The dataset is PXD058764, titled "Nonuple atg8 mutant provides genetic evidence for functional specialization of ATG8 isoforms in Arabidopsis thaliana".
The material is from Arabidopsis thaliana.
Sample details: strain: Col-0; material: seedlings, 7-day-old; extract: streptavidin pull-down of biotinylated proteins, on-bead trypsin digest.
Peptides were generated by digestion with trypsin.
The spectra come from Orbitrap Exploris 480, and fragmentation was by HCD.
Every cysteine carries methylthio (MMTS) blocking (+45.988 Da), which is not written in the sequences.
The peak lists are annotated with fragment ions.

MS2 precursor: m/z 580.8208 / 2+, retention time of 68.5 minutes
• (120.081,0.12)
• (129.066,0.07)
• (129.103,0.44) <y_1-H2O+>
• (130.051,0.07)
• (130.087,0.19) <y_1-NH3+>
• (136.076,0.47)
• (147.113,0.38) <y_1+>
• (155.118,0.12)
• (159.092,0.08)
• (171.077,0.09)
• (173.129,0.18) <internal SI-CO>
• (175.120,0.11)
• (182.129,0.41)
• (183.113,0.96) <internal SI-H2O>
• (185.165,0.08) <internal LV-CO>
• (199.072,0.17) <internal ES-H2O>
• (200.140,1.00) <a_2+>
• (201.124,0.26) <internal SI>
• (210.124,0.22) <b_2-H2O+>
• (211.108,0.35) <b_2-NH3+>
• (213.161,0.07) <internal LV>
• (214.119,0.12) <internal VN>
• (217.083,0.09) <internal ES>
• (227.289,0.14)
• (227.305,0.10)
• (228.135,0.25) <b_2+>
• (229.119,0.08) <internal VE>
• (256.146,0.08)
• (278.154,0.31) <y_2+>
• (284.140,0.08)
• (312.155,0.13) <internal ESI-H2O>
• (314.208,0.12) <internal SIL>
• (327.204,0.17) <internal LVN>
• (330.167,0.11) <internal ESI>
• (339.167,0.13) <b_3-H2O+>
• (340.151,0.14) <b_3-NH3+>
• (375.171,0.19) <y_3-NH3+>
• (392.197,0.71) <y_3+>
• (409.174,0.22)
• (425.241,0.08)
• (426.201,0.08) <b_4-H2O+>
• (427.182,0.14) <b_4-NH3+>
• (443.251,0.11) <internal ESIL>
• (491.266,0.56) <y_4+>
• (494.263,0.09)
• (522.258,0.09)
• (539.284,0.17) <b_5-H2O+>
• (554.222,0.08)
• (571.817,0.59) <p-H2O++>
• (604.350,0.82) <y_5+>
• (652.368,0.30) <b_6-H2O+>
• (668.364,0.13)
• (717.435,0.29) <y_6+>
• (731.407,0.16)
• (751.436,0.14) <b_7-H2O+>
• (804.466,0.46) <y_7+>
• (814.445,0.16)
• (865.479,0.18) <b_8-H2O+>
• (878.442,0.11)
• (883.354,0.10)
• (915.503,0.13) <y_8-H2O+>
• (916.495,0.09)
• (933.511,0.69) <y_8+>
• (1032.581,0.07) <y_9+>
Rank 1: QVESILVNMK (99%)
PTMs: none; Elemental formula: C50H89N13O16S; Intensity explained: 78%; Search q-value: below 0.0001; Measured neutral mass: 1159.627 Da